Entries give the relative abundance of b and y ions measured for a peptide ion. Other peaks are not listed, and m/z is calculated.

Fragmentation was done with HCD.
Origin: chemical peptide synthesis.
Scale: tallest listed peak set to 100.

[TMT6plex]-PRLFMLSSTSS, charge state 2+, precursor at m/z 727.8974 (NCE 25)
193.082 19 y(2)
294.130 9 y(3)
381.162 3 y(4)
437.762 3 b(5)++
468.194 5 y(5)
494.304 12 b(6)++
537.820 21 b(7)++
581.336 28 b(8)++
596.408 4 b(3)
631.860 84 b(9)++
675.376 100 b(10)++
743.477 4 b(4)
874.517 5 b(5)
987.601 11 b(6)
1074.633 10 b(7)
1161.665 10 b(8)
1262.713 7 b(9)

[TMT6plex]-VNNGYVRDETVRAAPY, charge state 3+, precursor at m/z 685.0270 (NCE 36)
182.081 11 y(1)
279.134 100 y(2)
329.239 11 b(1)
350.171 5 y(3)
443.282 11 b(2)
516.793 5 b(7)++
557.324 6 b(3)
574.307 15 b(8)++
577.309 6 y(5)
589.302 2 y(10)++
614.346 34 b(4)
638.828 14 b(9)++
676.378 14 y(6)
689.352 15 b(10)++
738.886 11 b(11)++
748.878 3 y(13)++
777.425 35 y(7)
862.921 7 y(15)++
876.478 5 b(6)
906.468 14 y(8)
1021.495 13 y(9)

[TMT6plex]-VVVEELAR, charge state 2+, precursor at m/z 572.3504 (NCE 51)
175.119 100 y(1)
246.156 14 y(2)
329.239 75 b(1)
359.240 19 y(3)
428.307 81 b(2)
488.283 14 y(4)
527.375 47 b(3)
617.325 3 y(5)
656.418 48 b(4)
716.394 5 y(6)
785.461 13 b(5)
815.462 5 y(7)

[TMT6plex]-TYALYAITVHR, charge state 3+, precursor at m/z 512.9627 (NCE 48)
156.593 2 y(2)++
175.119 40 y(1)
312.178 13 y(2)
331.218 36 b(1)
411.246 10 y(3)
494.281 65 b(2)
512.294 29 y(4)
565.318 100 b(3)
625.378 12 y(5)
678.402 43 b(4)
696.415 11 y(6)
841.466 9 b(5)
859.478 3 y(7)
912.503 1 b(6)

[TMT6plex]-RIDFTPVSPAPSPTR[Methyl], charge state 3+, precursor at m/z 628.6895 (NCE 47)
189.135 22 y(1)
193.639 10 b(1)++
250.181 1 b(2)++
286.164 4 y(5)++
290.182 1 y(2)
307.695 100 b(3)++
370.208 5 y(7)++
381.229 7 b(4)++
386.271 10 b(1)
387.235 13 y(3)
431.753 8 b(5)++
474.267 9 y(4)
480.279 7 b(6)++
499.355 3 b(2)
529.813 2 b(7)++
571.320 27 y(5)
573.329 2 b(8)++
614.382 19 b(3)
642.357 7 y(6)
739.410 12 y(7)
761.451 4 b(4)
826.442 7 y(8)
862.498 3 b(5)
925.510 2 y(9)
1022.563 1 y(10)

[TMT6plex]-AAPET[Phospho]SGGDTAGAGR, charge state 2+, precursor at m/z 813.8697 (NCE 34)
175.119 23 y(1)
301.207 58 b(1)
303.178 4 y(3)
360.199 7 y(4)
372.244 100 b(2)
431.236 8 y(5)
532.284 73 y(6)
598.340 20 b(4)
704.332 4 y(8)
761.354 11 y(9)
848.386 47 y(10)
1095.456 6 b(9)
1255.495 11 y(13)

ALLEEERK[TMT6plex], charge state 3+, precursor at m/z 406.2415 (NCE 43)
185.128 26 b(2)
266.692 20 y(2)++
331.213 27 y(3)++
376.276 100 y(1)
395.735 12 y(4)++
460.256 11 y(5)++
516.798 17 y(6)++
573.340 3 y(7)++

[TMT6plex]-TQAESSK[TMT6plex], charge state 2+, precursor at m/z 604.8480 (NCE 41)
331.218 71 b(1)
376.276 68 y(1)
459.276 79 b(2)
463.308 42 y(2)
530.314 45 b(3)
550.340 100 y(3)
659.356 61 b(4)
679.382 55 y(4)
746.388 28 b(5)
750.419 75 y(5)
833.420 13 b(6)
878.478 46 y(6)

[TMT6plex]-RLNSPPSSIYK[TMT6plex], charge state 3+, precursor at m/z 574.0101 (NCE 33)
193.639 4 b(1)++
250.181 2 b(2)++
270.173 4 y(2)++
307.203 7 b(3)++
350.719 33 b(4)++
376.276 38 y(1)
386.271 2 b(1)
399.245 19 b(5)++
447.772 16 b(6)++
462.274 2 y(6)++
491.288 21 b(7)++
510.800 35 y(7)++
534.804 37 b(8)++
539.339 100 y(2)
554.316 2 y(8)++
591.346 19 b(9)++
613.398 5 b(3)
652.423 18 y(3)
672.877 8 b(10)++
700.430 11 b(4)
739.455 21 y(4)
826.487 16 y(5)
923.540 20 y(6)
981.568 2 b(7)
1020.593 10 y(7)
1068.600 5 b(8)
1181.684 2 b(9)

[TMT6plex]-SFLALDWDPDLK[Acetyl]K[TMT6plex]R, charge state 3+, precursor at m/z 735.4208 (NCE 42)
175.119 16 y(1)
266.692 1 y(2)++
317.202 17 b(1)
351.745 2 y(3)++
408.287 55 y(4)++
464.271 26 b(2)
465.800 1 y(5)++
514.327 100 y(6)++
532.377 2 y(2)
577.355 28 b(3)
648.392 29 b(4)
664.880 5 y(8)++
702.482 1 y(3)
761.476 7 b(5)
815.566 6 y(4)
876.503 25 b(6)
930.593 2 y(5)
1027.646 14 y(6)
1142.673 1 y(7)
1177.609 9 b(8)

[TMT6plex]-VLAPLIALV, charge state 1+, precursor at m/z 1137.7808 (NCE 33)
329.239 43 b(1)
442.323 72 b(2)
513.360 100 b(3)
610.413 14 b(4)
625.428 11 y(6)
723.497 50 b(5)
836.581 51 b(6)
907.618 43 b(7)
1020.702 19 b(8)

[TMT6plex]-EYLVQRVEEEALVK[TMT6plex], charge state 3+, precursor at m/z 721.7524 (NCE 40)
359.213 40 b(1)
376.276 100 y(1)
475.344 45 y(2)
509.798 16 b(6)++
522.276 29 b(2)
559.332 3 b(7)++
588.428 24 y(3)
623.853 17 b(8)++
635.360 56 b(3)
651.385 5 y(9)++
659.465 30 y(4)
688.375 16 b(9)++
715.414 7 y(10)++
734.429 53 b(4)
752.896 40 b(10)++
764.948 6 y(11)++
821.490 11 y(12)++
844.956 32 b(12)++
862.487 19 b(5)
894.491 14 b(13)++
903.022 22 y(13)++
917.551 17 y(6)
1046.593 12 y(7)
1145.661 11 y(8)
1246.699 3 b(8)
1504.785 7 b(10)
1575.822 7 b(11)
1688.906 5 b(12)

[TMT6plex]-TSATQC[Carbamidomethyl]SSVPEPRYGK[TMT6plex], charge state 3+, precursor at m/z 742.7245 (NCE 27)
331.218 8 b(1)
418.250 3 b(2)
425.261 100 y(5)++
489.287 4 b(3)
538.309 13 y(7)++
587.843 4 y(8)++
590.335 3 b(4)
596.361 4 y(3)
631.359 3 y(9)++
674.875 3 y(10)++
718.393 7 b(5)
754.890 4 y(11)++
815.906 4 b(13)++
818.919 6 y(12)++
849.514 4 y(5)
869.443 9 y(13)++
878.424 3 b(6)
904.962 6 y(14)++
948.478 17 y(15)++
965.456 2 b(7)
1052.488 7 b(8)
1075.610 9 y(7)
1151.556 10 b(9)
1377.652 23 b(11)